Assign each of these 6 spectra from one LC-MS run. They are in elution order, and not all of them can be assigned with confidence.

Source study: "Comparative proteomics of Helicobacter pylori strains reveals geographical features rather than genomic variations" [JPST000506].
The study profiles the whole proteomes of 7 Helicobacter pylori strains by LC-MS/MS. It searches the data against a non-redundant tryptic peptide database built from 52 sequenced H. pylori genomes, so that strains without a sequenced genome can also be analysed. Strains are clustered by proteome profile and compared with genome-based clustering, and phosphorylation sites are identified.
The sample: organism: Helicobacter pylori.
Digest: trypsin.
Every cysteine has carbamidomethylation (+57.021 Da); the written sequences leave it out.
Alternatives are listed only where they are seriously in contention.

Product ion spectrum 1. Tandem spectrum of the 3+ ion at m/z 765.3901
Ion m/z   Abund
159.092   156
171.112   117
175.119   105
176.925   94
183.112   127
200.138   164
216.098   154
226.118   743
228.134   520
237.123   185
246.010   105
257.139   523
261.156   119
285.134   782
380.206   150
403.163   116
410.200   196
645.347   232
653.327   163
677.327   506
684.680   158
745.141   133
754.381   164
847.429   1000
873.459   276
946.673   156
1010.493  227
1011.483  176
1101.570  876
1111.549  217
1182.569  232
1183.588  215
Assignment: HFLNAVCTHILDLDFHSVR - high, 90%
Fragment ions:
- 171.112: internal AV
- 175.119: y1+
- 200.138: internal LN-CO
- 228.134: internal LN
- 257.139: a2+
- 285.134: b2+
- 380.206: b3-H2O+
- 645.347: y5+
- 847.429: y14-H2O++
- 873.459: y7+
- 1101.570: y9+

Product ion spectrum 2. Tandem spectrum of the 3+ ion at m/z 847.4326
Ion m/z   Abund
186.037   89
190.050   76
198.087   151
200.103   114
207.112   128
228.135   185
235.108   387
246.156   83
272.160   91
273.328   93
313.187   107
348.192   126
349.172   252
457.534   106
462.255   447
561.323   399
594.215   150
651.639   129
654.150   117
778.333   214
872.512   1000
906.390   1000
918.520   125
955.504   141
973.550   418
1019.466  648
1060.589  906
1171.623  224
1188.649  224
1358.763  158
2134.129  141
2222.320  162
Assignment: M(+15.99)STEELAQIYAVQSTPTIVLSDK - very high, 99%
Fragment ions:
- 200.103: internal AQ
- 207.112: internal YA-CO
- 228.135: internal VQ
- 235.108: internal YA
- 272.160: y5-H2O++
- 313.187: internal LAQ
- 348.192: internal IYA
- 349.172: y3+
- 462.255: y4+
- 561.323: y5+
- 594.215: b5+
- 778.333: b7+
- 872.512: y8+
- 906.390: b8+
- 973.550: y9+
- 1019.466: b9+
- 1060.589: y10+
- 1171.623: y11-NH3+
- 1188.649: y11+
- 1358.763: y13+

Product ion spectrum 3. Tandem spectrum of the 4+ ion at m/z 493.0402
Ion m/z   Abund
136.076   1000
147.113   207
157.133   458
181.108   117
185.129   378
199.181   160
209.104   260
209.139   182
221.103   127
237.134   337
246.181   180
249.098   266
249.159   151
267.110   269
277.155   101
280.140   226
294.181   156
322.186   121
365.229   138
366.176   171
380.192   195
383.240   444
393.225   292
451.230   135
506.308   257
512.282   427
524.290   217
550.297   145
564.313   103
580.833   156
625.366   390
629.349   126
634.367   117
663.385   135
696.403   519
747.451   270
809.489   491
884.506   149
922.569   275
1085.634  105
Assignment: LAAHLIQHYLLALEHVK - low, 60% / LAAHLIQHYLLAIEHVK - low, 40%
Fragment ions (first sequence):
- 136.076: immonium Y
- 147.113: y1+
- 157.133: a2+
- 181.108: internal AH-CO
- 185.129: b2+
- 209.104: internal AH
- 209.139: internal HV-CO
- 237.134: internal HV
- 246.181: y2+
- 249.098: internal EH-H2O
- 249.159: internal YL-CO
- 267.110: internal EH
- 277.155: internal YL
- 280.140: internal AAH
- 322.186: internal AHL
- 365.229: y3-H2O+
- 366.176: internal EHV
- 380.192: internal LEH
- 383.240: y3+
- 393.225: b4+
- 451.230: internal ALEH
- 506.308: b5+
- 512.282: y4+
- 524.290: b9++
- 580.833: b10++
- 625.366: y5+
- 696.403: y6+
- 747.451: b7+
- 809.489: y7+
- 884.506: b8+
- 922.569: y8+
- 1085.634: y9+

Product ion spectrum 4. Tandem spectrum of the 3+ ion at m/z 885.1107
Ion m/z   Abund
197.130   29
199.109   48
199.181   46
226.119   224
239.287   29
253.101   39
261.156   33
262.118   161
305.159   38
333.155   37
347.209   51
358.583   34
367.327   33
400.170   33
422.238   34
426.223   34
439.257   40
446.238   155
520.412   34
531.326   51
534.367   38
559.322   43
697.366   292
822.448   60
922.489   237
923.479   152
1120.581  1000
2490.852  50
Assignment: GGFIALSQMGDANASIPTPQPVYYR - high, 90%
Fragment ions:
- 197.130: internal PV
- 199.109: internal PT
- 226.119: internal PQ
- 262.118: b3+
- 422.238: internal PQPV
- 446.238: b5+
- 531.326: a6+
- 559.322: b6+
- 697.366: y5+
- 922.489: y7+
- 1120.581: y9+

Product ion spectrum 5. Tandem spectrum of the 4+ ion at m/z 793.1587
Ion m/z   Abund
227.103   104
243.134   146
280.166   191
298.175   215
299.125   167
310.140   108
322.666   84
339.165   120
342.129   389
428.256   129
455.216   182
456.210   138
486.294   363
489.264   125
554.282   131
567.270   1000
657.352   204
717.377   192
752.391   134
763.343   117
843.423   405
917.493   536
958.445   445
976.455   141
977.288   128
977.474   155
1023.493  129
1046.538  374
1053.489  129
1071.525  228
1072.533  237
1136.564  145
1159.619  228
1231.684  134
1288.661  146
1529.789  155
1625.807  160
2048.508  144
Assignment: HCGIVPETQLPVTLPEDIVIDGEGNPLEK - low, 60%
Fragment ions:
- 280.166: internal PVT-H2O
- 298.175: internal PVT
- 342.129: internal PED
- 455.216: internal LPED
- 456.210: internal PETQ
- 486.294: y4+
- 554.282: internal PEDIV
- 567.270: b5+
- 657.352: y6+
- 843.423: y8+
- 958.445: y9+
- 1071.525: y10+
- 1072.533: y10+ isotope
- 1625.807: b15-NH3+

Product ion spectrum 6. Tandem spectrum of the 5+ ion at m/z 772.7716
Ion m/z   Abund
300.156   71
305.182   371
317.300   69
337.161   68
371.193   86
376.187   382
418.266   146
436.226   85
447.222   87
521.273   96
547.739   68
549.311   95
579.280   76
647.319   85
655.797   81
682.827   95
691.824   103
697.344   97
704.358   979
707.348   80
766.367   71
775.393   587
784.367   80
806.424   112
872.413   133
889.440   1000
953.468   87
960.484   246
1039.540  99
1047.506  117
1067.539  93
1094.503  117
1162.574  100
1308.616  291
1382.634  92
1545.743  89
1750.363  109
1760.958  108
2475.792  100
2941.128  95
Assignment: (-17.03)-QASITMGPSGDSGAATAFLDAALAQHVFNSANAGNDLSAK - low, 60%
Fragment ions:
- 300.156: internal LDA
- 305.182: y3+
- 337.161: internal AQH
- 371.193: internal LDAA
- 376.187: internal FLD
- 418.266: y4+
- 447.222: internal AFLD
- 704.358: y7+
- 775.393: y8+
- 889.440: y9+
- 960.484: y10+
- 1047.506: y11+
- 1308.616: y13+